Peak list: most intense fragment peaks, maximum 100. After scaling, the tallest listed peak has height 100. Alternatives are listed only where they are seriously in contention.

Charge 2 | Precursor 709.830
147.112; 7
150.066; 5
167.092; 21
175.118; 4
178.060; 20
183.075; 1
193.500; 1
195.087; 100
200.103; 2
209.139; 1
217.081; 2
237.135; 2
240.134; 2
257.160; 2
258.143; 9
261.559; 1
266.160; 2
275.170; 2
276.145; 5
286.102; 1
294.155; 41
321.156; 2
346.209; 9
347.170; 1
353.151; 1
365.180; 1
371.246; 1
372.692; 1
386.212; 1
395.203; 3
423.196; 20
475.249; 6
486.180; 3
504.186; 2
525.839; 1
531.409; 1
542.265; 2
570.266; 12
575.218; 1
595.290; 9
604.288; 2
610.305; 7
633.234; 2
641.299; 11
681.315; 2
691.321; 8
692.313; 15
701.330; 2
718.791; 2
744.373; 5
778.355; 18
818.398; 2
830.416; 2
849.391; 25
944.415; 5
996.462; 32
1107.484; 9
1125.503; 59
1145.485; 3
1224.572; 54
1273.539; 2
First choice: GHVEFASSEEAQK
Conf.: 0.99
Molecular formula: C60H91N17O23 | Bond coverage: 12 of 12 | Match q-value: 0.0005 | Observed mass: 1417.645 Da | Peptide ends: one end was not made by the enzyme
Peak assignments: 147.112 [y1], 167.092 [a2], 195.087 [b2], 200.103 [internal AQ], 209.139 [internal HV-CO], 217.081 [internal SE], 237.135 [internal HV], 257.160 [y2-H2O], 258.143 [y2-NH3], 266.160 [a3], 275.170 [y2], 276.145 [b3-H2O], 294.155 [b3], 321.156 [b6^2+], 346.209 [y3], 395.203 [a4], 423.196 [b4], 475.249 [y4], 570.266 [b5], 604.288 [y5], 641.299 [b6], 681.315 [y12^2+], 691.321 [y6], 778.355 [y7], 849.391 [y8], 944.415 [b9], 996.462 [y9], 1107.484 [y10-H2O], 1125.503 [y10], 1224.572 [y11]

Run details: Source species: Arabidopsis thaliana. Enzymatic digestion was performed using trypsin.